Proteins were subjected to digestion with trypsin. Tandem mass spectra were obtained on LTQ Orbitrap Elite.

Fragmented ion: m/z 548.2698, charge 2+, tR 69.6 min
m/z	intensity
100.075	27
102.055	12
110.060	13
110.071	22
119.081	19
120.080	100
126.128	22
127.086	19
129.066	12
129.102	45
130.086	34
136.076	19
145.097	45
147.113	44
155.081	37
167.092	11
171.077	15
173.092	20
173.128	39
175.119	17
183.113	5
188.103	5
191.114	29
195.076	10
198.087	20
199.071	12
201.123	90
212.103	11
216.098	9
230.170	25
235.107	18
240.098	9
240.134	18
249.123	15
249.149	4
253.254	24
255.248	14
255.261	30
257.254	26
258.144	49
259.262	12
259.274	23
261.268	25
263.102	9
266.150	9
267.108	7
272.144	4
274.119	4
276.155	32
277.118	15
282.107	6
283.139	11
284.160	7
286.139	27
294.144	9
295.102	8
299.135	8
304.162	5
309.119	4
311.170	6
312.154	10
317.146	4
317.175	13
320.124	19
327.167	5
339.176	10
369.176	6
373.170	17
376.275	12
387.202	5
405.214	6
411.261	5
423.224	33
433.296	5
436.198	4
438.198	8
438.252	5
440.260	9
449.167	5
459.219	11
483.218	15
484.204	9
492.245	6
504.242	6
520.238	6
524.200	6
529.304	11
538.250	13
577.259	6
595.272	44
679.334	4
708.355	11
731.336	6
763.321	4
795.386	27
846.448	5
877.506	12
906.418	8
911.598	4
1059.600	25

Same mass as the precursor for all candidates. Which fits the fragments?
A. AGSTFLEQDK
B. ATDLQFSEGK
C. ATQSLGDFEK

Option C. Match counts for b and y ions: 4 for A, 2 for B and 8 for C.

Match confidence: high, 99%
Peak assignments: 120.08 immonium F; 258.14 y(2)-H2O; 129.10 y(1)-H2O; 145.10 a(2); 147.11 y(1); 595.27 y(5); 155.08 b(2)-H2O; 130.09 y(1)-NH3; 423.22 y(3); 276.16 y(2); 286.14 int(LGD); 795.39 y(7); 173.09 b(2); 320.12 int(GDF); 373.17 int(SLGD); 538.25 y(4); 102.06 immonium E; 283.14 b(3)-H2O; 708.36 y(6); 906.42 y(8)-NH3; 299.14 int(TQS-H2O); 520.24 y(4)-H2O; 504.24 y(9)-NH3^2; 405.21 y(3)-H2O; 577.26 y(5)-H2O; 449.17 int(GDFE); 317.15 int(TQS)